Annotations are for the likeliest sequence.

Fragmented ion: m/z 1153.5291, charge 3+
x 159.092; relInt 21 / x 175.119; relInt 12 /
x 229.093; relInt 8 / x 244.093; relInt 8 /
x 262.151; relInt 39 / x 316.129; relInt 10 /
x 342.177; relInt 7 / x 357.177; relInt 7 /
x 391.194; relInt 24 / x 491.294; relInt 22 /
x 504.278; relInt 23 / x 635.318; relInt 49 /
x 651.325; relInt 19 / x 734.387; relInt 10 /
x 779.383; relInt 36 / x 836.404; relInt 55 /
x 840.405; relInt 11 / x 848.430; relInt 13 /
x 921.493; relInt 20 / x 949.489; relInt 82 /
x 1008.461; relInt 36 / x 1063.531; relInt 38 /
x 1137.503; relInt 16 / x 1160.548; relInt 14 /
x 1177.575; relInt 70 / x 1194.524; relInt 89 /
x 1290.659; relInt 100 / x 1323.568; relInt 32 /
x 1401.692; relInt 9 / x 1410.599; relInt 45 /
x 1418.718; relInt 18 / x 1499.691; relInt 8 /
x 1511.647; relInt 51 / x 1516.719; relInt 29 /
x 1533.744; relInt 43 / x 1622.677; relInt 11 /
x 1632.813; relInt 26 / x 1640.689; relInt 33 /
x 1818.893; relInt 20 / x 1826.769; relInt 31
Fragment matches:
175.119  y1 +R
262.151  y2 +S
391.194  y3 +E
504.278  y4 +L
635.318  y5 +M
734.387  y6 +V
848.430  y7 +N
1008.461  y8 +C(+57.02)
1137.503  y9 +E
1194.524  y10 +G
1323.568  y11 +E
1410.599  y12 +S
1511.647  y13 +T
1640.689  y14 +E
1826.769  y15 +W
491.294  b1 +(+304.21)-W
651.325  b2 +C(+57.02)
779.383  b3 +Q
836.404  b4 +G
949.489  b5 +I
1063.531  b6 +N
1177.575  b7 +N
1290.659  b8 +L
1418.718  b9 +Q
1533.744  b10 +D
1632.813  b11 +V
1818.893  b12 +W
1622.677  y14-H2O
1160.548  b7-NH3
1401.692  b9-NH3
1516.719  b10-NH3
921.493  a5
229.093  NN internal
244.093  QD internal
316.129  WE internal
342.177  INN internal
357.177  LQD internal
159.092  W immonium
Sequence: (+304.21)-WC(+57.02)QGINNLQDVWETSEGEC(+57.02)NVMLESR [99%]
Molecular formula: C139[13C]7H225N39[15N]2O50S3
Error: -0.2 ppm
Explained intensity: 98%
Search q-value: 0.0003
From protein: Pre-mRNA-processing-splicing factor 8 (Prpf8, G3V6H2)
Organism: Rattus norvegicus
Observed mass: 3457.565 Da
Residues whose order the peaks leave open: none

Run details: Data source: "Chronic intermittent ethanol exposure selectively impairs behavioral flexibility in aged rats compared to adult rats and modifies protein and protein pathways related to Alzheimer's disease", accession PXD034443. The sample is from Rattus norvegicus. Sample conditions: material: hippocampus; time: young adult (8 weeks old at start); tmt mix: ethanol gavage and water gavage rats; fraction: 20. Protein cleavage by trypsin. For these measurements the instrument was Q Exactive HF.